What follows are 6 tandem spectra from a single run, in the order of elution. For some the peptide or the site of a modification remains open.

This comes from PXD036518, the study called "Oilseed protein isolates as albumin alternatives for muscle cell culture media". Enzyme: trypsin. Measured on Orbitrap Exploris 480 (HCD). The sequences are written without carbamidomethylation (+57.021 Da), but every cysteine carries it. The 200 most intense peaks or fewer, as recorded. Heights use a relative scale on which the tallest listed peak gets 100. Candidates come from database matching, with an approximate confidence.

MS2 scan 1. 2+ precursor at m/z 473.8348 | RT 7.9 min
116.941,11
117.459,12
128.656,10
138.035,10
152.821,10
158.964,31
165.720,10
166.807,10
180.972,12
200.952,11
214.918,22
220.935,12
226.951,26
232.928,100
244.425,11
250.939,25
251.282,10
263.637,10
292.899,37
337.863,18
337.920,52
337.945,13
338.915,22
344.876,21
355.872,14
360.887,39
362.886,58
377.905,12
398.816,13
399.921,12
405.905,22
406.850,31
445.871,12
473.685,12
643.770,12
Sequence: no confident match

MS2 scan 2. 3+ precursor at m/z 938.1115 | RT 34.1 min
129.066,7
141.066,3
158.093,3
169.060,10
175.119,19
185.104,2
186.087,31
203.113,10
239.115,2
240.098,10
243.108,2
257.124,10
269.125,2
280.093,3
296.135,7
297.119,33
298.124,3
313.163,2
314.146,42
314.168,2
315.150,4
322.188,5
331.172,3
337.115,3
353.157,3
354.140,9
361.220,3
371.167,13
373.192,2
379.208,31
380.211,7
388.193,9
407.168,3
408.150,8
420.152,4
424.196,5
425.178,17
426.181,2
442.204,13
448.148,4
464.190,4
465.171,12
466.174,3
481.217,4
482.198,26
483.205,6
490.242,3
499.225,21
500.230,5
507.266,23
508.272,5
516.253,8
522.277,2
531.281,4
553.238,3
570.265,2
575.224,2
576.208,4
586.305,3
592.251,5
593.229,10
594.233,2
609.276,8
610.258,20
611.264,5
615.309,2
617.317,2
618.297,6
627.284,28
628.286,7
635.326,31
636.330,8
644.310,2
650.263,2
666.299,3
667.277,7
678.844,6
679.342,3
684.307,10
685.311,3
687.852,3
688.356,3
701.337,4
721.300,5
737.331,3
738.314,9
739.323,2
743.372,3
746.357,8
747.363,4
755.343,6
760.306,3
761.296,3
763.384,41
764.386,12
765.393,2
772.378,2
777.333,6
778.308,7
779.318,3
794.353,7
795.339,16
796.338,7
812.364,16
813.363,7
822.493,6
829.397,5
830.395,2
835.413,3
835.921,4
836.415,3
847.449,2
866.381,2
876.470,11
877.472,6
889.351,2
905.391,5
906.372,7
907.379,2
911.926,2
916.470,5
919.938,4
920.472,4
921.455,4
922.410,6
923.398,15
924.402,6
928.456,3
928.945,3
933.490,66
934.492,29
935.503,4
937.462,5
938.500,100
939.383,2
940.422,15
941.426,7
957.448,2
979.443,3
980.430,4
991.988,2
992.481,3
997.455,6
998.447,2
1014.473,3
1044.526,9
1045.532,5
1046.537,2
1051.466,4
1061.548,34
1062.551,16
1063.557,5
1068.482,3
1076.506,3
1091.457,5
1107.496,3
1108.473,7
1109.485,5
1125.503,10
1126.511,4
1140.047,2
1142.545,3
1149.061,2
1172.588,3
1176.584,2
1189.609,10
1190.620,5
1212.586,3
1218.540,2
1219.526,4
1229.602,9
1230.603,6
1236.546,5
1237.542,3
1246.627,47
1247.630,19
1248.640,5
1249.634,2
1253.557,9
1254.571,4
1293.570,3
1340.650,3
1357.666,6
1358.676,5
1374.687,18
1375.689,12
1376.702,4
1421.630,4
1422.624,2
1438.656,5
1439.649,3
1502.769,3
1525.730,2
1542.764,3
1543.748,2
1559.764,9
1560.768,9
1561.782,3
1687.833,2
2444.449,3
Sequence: no reliable match

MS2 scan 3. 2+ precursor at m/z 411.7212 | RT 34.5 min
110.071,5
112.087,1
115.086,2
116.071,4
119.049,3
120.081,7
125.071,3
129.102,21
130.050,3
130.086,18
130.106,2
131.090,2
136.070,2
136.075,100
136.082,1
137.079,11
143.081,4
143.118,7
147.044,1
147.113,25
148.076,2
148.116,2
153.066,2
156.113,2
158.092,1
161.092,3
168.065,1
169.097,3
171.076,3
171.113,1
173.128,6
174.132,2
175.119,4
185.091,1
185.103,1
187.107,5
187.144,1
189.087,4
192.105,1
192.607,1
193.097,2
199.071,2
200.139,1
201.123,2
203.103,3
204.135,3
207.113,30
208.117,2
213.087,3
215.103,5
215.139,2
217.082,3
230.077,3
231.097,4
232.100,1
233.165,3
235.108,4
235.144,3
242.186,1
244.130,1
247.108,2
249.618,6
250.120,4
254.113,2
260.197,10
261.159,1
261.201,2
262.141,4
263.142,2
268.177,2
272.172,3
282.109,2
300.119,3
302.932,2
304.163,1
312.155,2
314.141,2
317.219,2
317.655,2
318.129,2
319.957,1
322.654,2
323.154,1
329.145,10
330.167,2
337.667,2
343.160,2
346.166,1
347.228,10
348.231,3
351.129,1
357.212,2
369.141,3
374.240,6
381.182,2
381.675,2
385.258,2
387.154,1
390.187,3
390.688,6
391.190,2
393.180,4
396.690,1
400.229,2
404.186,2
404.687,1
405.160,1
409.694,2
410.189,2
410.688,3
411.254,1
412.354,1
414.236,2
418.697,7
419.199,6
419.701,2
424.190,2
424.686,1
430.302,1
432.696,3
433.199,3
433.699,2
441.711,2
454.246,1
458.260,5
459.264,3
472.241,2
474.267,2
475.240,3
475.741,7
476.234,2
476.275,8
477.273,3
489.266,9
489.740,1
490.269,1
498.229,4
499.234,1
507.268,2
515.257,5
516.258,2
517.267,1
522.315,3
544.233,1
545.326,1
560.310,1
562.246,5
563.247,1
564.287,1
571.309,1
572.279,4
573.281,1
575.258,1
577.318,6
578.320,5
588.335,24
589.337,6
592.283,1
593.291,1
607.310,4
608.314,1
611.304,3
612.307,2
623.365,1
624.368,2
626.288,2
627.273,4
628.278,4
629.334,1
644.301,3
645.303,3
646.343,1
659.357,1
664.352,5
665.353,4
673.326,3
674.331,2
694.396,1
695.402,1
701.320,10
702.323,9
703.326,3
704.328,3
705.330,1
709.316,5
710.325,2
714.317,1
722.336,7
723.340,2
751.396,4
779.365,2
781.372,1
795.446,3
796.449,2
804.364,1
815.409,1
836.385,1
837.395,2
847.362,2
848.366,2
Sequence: AYVDNLK (highly likely, 95%)
Peaks accounted for: 129.102 (y1-H2O); 130.086 (y1-NH3); 130.106 (y1-H2O+i); 131.090 (y1-NH3+i); 136.075 (Imm-Y); 137.079 (Imm-Y+i); 147.113 (y1); 148.116 (y1+i); 187.107 (internal VD-CO); 207.113 (a2); 208.117 (a2+i); 215.103 (internal VD); 230.077 (internal DN); 235.108 (b2); 242.186 (y2-H2O); 260.197 (y2); 261.201 (y2+i); 329.145 (internal VDN); 343.160 (internal DNL); 357.212 (y3-NH3); 374.240 (y3); 472.241 (y4-NH3); 489.266 (y4); 490.269 (y4+i); 571.309 (y5-NH3); 588.335 (y5); 589.337 (y5+i); 751.396 (y6)

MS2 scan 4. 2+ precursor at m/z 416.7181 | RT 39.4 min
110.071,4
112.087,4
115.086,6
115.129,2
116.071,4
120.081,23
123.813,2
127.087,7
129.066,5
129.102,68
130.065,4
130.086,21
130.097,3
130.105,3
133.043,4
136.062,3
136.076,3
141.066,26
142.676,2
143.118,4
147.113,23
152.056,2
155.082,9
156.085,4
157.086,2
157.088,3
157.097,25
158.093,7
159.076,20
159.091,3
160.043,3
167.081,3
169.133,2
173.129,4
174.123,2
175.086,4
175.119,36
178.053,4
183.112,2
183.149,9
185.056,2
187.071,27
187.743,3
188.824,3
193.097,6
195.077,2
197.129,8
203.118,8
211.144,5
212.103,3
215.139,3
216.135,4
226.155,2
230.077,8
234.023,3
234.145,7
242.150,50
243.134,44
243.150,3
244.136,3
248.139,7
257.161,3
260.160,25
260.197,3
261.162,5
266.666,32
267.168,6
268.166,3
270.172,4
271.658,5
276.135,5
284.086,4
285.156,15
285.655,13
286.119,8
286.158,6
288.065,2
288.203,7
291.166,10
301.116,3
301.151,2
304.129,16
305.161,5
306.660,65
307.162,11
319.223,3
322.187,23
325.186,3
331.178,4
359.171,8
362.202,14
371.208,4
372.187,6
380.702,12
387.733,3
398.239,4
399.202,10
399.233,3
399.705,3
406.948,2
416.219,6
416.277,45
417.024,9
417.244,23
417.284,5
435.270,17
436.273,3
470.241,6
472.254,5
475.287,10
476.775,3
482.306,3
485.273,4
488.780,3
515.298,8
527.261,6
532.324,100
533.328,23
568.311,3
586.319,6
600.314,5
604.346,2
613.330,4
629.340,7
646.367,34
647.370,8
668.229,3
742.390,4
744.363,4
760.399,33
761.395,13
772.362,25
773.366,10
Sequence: ADNPIFR (more likely than not, 80%)
Peaks accounted for: 112.087 (Imm-R-NH3); 120.081 (Imm-F); 158.093 (y1-NH3); 159.076 (a2); 175.119 (y1); 187.071 (b2); 266.666 (y4^2); 267.168 (y4^2+i); 284.086 (b3-NH3); 301.116 (b3); 305.161 (y2-NH3); 322.187 (y2); 325.186 (internal NPI); 435.270 (y3); 436.273 (y3+i); 472.254 (internal NPIF); 515.298 (y4-NH3); 532.324 (y4); 533.328 (y4+i); 629.340 (y5-NH3); 646.367 (y5); 647.370 (y5+i); 744.363 (y6-NH3)

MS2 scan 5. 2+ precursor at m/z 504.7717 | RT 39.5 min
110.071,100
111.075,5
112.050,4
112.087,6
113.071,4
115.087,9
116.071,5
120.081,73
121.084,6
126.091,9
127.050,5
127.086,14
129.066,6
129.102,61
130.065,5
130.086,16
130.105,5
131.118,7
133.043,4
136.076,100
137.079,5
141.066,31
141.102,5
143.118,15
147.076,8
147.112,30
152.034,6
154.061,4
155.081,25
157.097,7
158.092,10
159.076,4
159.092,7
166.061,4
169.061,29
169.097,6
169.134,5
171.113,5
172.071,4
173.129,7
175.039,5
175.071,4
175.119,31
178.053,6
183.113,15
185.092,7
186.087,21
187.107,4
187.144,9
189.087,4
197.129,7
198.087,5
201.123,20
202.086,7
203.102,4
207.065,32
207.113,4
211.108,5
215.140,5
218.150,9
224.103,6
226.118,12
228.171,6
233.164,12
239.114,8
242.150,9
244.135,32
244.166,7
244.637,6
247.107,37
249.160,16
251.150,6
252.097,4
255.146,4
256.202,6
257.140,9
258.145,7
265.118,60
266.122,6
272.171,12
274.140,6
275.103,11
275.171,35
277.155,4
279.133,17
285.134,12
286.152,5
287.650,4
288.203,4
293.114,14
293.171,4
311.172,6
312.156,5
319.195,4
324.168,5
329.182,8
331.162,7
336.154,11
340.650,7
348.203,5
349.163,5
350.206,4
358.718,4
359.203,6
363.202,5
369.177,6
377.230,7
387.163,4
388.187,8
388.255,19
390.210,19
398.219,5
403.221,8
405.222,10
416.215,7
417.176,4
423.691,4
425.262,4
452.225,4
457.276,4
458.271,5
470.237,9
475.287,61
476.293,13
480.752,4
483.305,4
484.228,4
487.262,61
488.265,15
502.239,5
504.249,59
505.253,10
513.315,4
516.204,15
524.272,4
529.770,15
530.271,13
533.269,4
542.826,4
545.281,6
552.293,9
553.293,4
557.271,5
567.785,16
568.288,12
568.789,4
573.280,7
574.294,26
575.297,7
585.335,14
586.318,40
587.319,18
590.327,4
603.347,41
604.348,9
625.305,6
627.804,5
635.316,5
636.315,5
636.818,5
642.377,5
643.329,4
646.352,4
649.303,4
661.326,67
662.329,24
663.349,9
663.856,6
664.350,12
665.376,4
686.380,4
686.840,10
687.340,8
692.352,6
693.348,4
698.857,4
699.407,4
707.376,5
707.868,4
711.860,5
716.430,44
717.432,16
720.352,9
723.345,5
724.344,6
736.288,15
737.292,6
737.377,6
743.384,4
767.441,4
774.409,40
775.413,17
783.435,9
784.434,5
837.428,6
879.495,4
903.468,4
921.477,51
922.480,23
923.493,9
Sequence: EYLQSLGAK (almost certain, 99%)
Peaks accounted for: 129.102 (y1-H2O); 130.086 (y1-NH3); 130.105 (y1-H2O+i); 136.076 (Imm-Y); 137.079 (Imm-Y+i); 147.112 (y1); 201.123 (y2-NH3); 218.150 (y2); 242.150 (internal LGA); 258.145 (internal SLG); 265.118 (a2); 266.122 (a2+i); 275.103 (b2-H2O); 275.171 (y3); 293.114 (b2); 293.171 (y6-H2O^2); 311.172 (internal LQS-H2O); 329.182 (internal LQS); 350.206 (y7-NH3^2); 358.718 (y7^2); 388.187 (b3-H2O); 388.255 (y4); 457.276 (y5-H2O); 475.287 (y5); 476.293 (y5+i); 585.335 (y6-H2O); 586.318 (y6-NH3); 587.319 (y6-NH3+i); 603.347 (y6); 604.348 (y6+i); 699.407 (y7-NH3); 716.430 (y7); 717.432 (y7+i); 879.495 (y8)

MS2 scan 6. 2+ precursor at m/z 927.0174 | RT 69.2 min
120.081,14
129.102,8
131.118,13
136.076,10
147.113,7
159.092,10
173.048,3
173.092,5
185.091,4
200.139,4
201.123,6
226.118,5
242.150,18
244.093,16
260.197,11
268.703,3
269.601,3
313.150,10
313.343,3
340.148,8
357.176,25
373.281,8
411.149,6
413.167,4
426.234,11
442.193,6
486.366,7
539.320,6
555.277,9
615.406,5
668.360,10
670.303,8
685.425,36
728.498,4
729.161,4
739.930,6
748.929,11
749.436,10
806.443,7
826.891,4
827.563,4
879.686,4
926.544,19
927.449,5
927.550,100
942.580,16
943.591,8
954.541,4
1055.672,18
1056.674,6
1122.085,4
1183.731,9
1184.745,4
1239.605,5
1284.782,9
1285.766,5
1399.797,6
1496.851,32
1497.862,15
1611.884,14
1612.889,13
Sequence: LQDPDTQLDVIELLLK (highly likely, 90%) / LQDPDTQLDIVELLLK (less likely, 10%)
Peaks accounted for, assuming the first: 129.102 (y1-H2O); 147.113 (y1); 242.150 (b2); 244.093 (internal QD); 260.197 (y2); 340.148 (b3-NH3); 357.176 (b3); 373.281 (y3); 442.193 (internal PDTQ); 486.366 (y4); 555.277 (internal PDTQL); 615.406 (y5); 670.303 (b6); 728.498 (y6); 739.930 (y13-H2O^2); 748.929 (y13^2); 749.436 (y13^2+i); 806.443 (y14^2); 827.563 (y7); 942.580 (y8); 943.591 (y8+i); 1055.672 (y9); 1056.674 (y9+i); 1183.731 (y10); 1284.782 (y11); 1399.797 (y12); 1496.851 (y13); 1497.862 (y13+i); 1611.884 (y14); 1612.889 (y14+i)